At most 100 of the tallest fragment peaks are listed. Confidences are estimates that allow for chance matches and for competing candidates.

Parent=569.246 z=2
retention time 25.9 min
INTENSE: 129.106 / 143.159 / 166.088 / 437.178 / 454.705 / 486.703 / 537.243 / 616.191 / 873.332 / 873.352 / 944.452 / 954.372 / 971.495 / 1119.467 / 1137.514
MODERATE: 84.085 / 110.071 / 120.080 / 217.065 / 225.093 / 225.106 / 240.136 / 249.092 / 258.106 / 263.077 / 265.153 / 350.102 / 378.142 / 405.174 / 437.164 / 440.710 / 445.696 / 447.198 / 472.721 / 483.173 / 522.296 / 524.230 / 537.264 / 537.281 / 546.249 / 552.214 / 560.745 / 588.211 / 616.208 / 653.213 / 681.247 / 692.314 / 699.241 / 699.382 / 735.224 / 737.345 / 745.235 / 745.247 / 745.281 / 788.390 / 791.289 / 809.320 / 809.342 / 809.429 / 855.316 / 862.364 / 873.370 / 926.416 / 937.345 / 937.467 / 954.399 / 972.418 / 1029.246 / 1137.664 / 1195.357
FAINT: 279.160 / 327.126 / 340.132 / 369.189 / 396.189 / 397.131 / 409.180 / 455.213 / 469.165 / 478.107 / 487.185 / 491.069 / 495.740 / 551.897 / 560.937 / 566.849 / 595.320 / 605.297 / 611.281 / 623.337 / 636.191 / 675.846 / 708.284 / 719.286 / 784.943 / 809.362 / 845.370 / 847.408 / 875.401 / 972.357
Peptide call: M(+15.99)DSHEEKVF (confident)
Mods: oxidation on M1 | Formula: C48H72N12O18S | Share of listed intensity explained: 28% | Cleavages seen: 5 of 8 | Source protein: Coatomer subunit delta (ARCN1, P48444) | Position in protein: 136-144 | Measured neutral mass: 1136.477 Da
Ion assignments: 166.09 y(1), 265.15 y(2), 522.30 y(4), 788.39 y(6), 350.10 b(3), 616.21 b(5), 745.25 b(6), 873.33 b(7), 437.18 b(7)^2+, 972.42 b(8), 486.70 b(8)^2+, 681.25 b(6)-CH4SO, 809.34 b(7)-CH4SO, 855.32 b(7)-H2O, 954.40 b(8)-H2O, 588.21 a(5), 560.75 parent-NH3^2+, 469.17 int. DSHE, 110.07 H immonium, 120.08 F immonium

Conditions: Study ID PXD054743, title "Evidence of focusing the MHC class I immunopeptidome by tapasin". This sample is of Homo sapiens origin. The sample: strain: LCL 721.220; material: B-lymphoblast cell line; genotype: HLA-B*44:02 with tapasin; extract: MHC class I immunoaffinity purified peptides, acid eluted; fraction: 2. Protease digestion: not performed. The spectra were recorded on TripleTOF 5600.